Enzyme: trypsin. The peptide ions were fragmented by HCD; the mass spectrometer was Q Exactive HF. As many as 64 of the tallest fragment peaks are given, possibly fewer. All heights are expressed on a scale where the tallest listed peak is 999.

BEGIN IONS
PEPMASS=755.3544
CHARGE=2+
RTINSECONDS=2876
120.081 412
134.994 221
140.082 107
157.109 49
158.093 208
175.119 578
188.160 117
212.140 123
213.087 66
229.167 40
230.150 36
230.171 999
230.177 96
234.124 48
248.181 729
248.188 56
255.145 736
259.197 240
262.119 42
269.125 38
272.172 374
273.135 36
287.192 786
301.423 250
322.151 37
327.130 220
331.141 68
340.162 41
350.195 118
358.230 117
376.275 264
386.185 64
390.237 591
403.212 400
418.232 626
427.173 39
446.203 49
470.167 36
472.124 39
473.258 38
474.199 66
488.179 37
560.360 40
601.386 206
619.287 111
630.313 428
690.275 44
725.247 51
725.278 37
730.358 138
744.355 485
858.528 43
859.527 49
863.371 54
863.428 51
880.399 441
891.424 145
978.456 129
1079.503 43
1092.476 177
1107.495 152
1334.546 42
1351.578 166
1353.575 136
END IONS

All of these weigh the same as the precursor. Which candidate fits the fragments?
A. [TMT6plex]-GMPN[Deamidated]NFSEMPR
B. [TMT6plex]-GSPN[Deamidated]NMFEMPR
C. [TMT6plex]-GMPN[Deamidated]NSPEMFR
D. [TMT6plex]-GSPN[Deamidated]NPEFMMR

Best fit: A

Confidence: almost certain
Fragment annotation:
mz,ion
120.081,immonium F
157.109,y1-H2O
158.093,y1-NH3
175.119,y1
213.087,int. PN[Deamidated]
230.171,whole tag
234.124,int. NF-CO
255.145,y2-NH3
259.197,a1
262.119,int. NF
272.172,y2
287.192,b1
327.130,int. PN[Deamidated]N
386.185,y3-NH3
390.237,a2
403.212,y3
418.232,b2
474.199,int. PN[Deamidated]NF
619.287,y5
630.313,b4
690.275,int. PN[Deamidated]NFSE
744.355,b5
863.371,y7-NH3
863.428,a6
880.399,y7
891.424,b6
978.456,b7
1079.503,a8
1092.476,y9
1107.495,b8